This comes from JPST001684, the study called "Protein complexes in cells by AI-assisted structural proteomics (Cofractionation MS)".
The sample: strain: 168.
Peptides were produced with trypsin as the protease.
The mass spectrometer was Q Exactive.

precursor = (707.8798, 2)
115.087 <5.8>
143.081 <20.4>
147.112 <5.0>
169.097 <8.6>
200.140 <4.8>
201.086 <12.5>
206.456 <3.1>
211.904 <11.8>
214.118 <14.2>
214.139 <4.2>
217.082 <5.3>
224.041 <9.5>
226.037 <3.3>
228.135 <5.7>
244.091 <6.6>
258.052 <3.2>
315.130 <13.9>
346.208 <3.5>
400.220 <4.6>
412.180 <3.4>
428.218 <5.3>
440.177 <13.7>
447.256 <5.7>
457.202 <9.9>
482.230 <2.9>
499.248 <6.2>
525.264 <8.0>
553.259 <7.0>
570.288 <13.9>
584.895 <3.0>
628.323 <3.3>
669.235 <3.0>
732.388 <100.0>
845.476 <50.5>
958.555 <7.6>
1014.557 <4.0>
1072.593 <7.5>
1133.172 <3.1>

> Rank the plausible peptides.
AAAENIIPTSTGAAK
Probability correct: 0.99
Runners-up: none

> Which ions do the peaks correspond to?
y1 +K = 147.11, y4 +GAA = 346.21, y5 +T = 447.26, y8 +PTS = 732.39, y9 +I = 845.48, y10 +I = 958.56, y11 +N = 1072.59, b2 +AA = 143.08, b3 +A = 214.12, b5 +EN = 457.20, b6 +I = 570.29, y2-H2O = 200.14, y13-NH3^2+ = 628.32, b5-NH3 = 440.18, b6-NH3 = 553.26, a2 = 115.09, int. AE = 201.09, int. NI = 228.14, int. EN = 244.09, int. AEN = 315.13

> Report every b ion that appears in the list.
b2, b3, b5 and b6.